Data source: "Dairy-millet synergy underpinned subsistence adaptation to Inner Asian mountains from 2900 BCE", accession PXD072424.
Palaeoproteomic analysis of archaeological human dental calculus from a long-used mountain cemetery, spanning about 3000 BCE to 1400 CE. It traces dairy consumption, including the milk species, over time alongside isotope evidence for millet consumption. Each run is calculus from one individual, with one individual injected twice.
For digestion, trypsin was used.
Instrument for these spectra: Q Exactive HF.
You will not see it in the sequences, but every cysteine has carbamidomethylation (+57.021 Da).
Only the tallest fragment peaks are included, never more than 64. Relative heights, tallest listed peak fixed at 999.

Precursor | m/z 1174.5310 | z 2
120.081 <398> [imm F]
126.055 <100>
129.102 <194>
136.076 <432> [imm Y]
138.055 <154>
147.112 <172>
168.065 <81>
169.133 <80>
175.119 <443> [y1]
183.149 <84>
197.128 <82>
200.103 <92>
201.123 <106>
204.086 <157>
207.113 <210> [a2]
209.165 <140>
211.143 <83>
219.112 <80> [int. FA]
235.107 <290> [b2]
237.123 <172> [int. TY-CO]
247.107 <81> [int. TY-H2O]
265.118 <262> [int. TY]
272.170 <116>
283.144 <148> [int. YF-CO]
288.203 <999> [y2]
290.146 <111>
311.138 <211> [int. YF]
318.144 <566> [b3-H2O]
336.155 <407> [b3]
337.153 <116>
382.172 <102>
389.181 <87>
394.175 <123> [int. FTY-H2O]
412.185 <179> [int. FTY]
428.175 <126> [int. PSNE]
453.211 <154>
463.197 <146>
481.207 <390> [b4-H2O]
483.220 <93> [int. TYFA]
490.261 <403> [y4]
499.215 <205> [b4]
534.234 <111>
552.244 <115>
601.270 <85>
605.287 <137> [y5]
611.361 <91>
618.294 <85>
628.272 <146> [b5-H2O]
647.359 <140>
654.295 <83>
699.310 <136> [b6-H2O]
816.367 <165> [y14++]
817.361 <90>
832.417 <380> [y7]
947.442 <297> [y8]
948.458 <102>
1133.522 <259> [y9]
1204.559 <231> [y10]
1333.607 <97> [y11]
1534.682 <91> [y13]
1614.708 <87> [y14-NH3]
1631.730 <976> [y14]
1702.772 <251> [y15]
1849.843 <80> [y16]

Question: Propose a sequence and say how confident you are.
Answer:
1. SFTYFAPSNEAWDNLDSDIR: 0.99

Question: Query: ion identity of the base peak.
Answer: Ion y2 is the peak at m/z 288.203: the last 2 residues (IR), charge 1+.

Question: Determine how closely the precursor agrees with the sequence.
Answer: Theoretical m/z = 1174.5269, thus error = +3.5 ppm.

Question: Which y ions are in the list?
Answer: y1, y2, y4, y5, y7, y8, y9, y10, y11, y13, y14, y15 and y16.

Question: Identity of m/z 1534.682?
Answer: m/z 1534.682 is due to y13, that is, the last 13 residues (SNEAWDNLDSDIR), charge 1+.